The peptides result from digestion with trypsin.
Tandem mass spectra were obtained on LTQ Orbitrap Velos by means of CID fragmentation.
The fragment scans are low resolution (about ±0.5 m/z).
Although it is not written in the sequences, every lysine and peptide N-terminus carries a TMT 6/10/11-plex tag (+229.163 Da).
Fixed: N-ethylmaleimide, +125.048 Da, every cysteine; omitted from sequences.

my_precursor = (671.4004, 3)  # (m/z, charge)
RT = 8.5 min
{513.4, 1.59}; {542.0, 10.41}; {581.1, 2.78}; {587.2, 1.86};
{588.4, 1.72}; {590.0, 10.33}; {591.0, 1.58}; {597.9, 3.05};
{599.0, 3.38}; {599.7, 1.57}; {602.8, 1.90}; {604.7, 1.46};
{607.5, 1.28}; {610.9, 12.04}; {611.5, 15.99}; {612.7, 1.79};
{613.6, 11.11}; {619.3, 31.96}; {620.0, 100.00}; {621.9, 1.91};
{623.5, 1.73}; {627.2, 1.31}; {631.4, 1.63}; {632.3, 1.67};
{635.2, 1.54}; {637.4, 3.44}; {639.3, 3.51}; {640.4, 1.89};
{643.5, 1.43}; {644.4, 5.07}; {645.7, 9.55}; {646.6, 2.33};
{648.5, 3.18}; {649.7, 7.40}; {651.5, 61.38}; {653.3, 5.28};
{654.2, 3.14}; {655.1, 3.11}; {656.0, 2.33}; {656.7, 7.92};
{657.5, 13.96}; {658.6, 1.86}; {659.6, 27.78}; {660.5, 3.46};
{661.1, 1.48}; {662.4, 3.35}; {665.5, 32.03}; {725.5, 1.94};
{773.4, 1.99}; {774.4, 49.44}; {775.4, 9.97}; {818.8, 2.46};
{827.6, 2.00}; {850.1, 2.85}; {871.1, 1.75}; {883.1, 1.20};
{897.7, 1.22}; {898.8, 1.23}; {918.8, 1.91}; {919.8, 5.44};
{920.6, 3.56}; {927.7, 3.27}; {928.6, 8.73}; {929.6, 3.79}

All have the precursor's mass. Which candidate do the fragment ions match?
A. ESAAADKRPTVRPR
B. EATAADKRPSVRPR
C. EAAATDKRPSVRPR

A

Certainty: 90%
Matched peaks: y8-H2O++ 610.9 | b13+++ 613.6 | y8++ 620.0 | b8++ 644.4 | p-H2O+++ 665.5 | b6 774.4 | b6 isotope 775.4 | y13++ 827.6 | b13++ 919.8